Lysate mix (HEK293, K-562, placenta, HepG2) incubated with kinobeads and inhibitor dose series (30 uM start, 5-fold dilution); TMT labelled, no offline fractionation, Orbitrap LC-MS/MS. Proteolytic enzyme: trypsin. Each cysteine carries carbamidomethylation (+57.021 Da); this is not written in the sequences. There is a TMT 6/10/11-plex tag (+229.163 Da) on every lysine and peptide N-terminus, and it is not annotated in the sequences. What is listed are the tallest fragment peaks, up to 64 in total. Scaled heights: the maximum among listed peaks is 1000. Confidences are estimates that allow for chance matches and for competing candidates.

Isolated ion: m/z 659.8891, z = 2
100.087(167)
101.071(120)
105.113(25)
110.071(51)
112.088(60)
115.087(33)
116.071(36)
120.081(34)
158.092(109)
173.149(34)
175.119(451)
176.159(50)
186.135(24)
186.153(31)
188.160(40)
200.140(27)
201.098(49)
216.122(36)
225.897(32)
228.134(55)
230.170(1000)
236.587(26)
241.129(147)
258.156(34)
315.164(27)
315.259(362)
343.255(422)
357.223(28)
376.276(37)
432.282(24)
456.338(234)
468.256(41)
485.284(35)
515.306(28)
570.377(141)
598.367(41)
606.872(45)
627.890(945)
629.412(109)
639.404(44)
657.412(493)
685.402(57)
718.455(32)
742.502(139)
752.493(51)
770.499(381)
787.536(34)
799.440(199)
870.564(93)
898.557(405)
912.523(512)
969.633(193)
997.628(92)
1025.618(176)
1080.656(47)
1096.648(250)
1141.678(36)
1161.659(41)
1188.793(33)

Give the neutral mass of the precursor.
The m/z less the proton mass (1.00728), all multiplied by 2, is 1317.764 Da.

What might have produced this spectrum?
ILNSIQVM[Oxidation]R
Confidence in the match: confident, 99%
Alternatives: none

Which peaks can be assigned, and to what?
101.071: immonium Q
112.088: immonium R-NH3
158.092: y1-NH3
175.119: y1
230.170: whole tag
258.156: y2-CH4SO
315.164: internal LNS
315.259: a1
343.255: b1
357.223: y3-CH4SO
456.338: b2
485.284: y4-CH4SO
570.377: b3
598.367: y5-CH4SO
627.890: p-CH4SO(2+)
639.404: b4-H2O
657.412: b4
685.402: y6-CH4SO
742.502: a5
752.493: b5-H2O
770.499: b5
799.440: y7-CH4SO
870.564: a6
898.557: b6
912.523: y8-CH4SO
969.633: a7
997.628: b7
1080.656: b8-CH4SO

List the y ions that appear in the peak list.
y1.

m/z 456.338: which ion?
m/z 456.338, ion b2, the first 2 residues (IL), charge 1+.

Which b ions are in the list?
b1, b2, b3, b4, b5, b6 and b7.

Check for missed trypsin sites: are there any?
The peptide contains none.